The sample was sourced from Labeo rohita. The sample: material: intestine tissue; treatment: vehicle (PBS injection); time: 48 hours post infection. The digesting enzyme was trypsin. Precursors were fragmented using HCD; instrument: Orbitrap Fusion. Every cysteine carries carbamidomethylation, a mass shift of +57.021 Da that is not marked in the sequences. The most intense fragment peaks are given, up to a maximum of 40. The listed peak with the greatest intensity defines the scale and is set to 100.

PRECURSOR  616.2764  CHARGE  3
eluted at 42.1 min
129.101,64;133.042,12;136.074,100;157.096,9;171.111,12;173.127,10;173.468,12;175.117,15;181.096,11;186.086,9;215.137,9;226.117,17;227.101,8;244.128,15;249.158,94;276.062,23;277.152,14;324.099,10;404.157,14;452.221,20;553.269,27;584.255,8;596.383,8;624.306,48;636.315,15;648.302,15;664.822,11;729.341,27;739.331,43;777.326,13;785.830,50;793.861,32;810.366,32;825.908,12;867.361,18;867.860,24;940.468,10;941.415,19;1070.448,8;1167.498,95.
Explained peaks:
m/z 133.042: C(cam) immonium
m/z 136.074: Y immonium
m/z 175.117: y1
m/z 227.101: internal PE
m/z 244.128: internal DK
m/z 249.158: a2
m/z 276.062: internal CD
m/z 277.152: b2
m/z 324.099: internal YC
m/z 404.157: internal CDK
m/z 452.221: y3
m/z 553.269: y4
m/z 584.255: y10^2
m/z 624.306: y5
m/z 648.302: y11^2
m/z 739.331: y6
m/z 785.830: y13^2
m/z 810.366: y7
m/z 867.361: y14^2
m/z 867.860: y14^2 13C
m/z 941.415: y8
m/z 1070.448: y9
m/z 1167.498: y10
Likeliest peptide: LYCDKPEMADATYNR (0.99)
Mods: only the fixed ones | Chemical formula: C78H119N21O27S2 | Calculated monoisotopic mass: 1845.8026 Da | Error: +2.6 ppm | Matched intensity: 72% | Observed mass: 1845.807 Da | Order not shown by the fragments: C3-D4, Y13-N14